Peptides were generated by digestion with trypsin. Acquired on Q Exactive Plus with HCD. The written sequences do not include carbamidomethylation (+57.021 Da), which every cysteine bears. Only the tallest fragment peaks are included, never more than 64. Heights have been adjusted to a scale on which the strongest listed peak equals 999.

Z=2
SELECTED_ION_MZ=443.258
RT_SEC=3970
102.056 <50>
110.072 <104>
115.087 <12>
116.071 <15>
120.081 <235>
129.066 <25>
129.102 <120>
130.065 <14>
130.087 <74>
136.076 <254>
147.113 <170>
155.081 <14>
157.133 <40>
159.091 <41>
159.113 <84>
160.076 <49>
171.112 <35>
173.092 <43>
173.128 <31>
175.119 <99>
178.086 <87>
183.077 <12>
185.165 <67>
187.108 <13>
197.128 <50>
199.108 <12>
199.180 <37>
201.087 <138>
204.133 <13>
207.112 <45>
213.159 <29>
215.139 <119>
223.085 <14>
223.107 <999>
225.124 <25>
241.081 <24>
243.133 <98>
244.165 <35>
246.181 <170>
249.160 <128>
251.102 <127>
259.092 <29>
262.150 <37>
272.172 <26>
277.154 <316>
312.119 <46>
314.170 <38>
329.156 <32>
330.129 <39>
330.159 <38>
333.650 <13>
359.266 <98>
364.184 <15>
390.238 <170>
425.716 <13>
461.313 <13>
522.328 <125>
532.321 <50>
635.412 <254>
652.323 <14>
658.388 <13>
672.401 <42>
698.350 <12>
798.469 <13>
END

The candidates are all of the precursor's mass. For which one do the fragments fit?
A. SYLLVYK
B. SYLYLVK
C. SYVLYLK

The answer is B.

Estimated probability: 99%
Identified fragments: 147.113 y1, 246.181 y2, 359.266 y3, 522.328 y4, 635.412 y5, 798.469 y6, 251.102 b2, 364.184 b3, 129.102 y1-H2O, 130.087 y1-NH3, 223.107 a2, 185.165 int LV-CO, 213.159 int LV, 249.160 int YL-CO, 277.154 int YL, 390.238 int LYL, 136.076 Imm-Y